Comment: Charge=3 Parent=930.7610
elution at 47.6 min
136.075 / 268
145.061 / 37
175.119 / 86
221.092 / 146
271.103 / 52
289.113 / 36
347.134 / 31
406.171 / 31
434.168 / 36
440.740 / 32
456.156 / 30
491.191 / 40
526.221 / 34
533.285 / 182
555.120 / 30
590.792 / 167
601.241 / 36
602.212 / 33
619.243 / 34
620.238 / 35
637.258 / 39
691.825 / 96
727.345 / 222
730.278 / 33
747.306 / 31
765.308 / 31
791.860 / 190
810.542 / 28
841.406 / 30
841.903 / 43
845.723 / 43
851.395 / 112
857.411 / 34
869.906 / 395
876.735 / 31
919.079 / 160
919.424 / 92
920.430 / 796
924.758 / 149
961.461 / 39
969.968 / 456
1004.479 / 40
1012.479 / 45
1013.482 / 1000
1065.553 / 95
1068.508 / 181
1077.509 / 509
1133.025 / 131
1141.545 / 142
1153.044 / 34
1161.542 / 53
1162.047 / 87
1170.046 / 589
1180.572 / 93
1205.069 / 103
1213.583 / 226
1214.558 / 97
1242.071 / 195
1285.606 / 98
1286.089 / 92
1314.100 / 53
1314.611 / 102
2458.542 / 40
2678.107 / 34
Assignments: y1 +R (175.119) | y6^2 (440.740) | y8 +AN (1065.553) | y8^2 (533.285) | y9 +D (1180.572) | y9^2 (590.792) | y11^2 +SD (691.825) | y12^2 +A (727.345) | y13^2 +E (791.860) | y14^2 +V (841.406) | y15^2 +G (869.906) | y16^2 +T (920.430) | y17^2 +V (969.968) | y18^2 +S (1013.482) | y19^2 +Q (1077.509) | y20^2 +Q (1141.545) | y21^2 +G (1170.046) | y22^2 +S (1213.583) | y23^2 +G (1242.071) | y24^2 +S (1285.606) | y25^2 +G (1314.100) | b2 +YG (221.092) | b7 (637.258) | b8 +Q (765.308) | y17-17^2 (961.461) | y18-18^2 (1004.479) | y19-18^2 (1068.508) | y20-17^2 (1133.025) | y21-17^2 (1161.542) | y22-17^2 (1205.069) | b4-18 (347.134) | b5-18 (434.168) | b6-18 (491.191) | b7-18 (619.243) | b7-17 (620.238) | b8-18 (747.306) | p-18^3 (924.758) | int GS (145.061) | int GSGS (289.113) | Y immonium (136.075) | y14^2+i (841.903) | y21-17^2+i (1162.047) | y25^2+i (1314.611)
Plausible peptides:
* YGSGSGQQSVTGVEASDDANSYWRIR | confident, 99%
Mods: none; Intensity explained: 87%; Cleavages seen: 19 of 25; Protein: Stromal cell-derived factor 2-like protein 1 (SDF2L1, Q9HCN8); Residues: 60-85; Taxon: Homo sapiens; Measured neutral mass: 2789.261 Da; Residues the ladder does not order: S16-D17, A19-N20, S21-I25

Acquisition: The specimen is from Homo sapiens. Enzymatic digestion was performed using trypsin. The spectra were recorded with HCD fragmentation.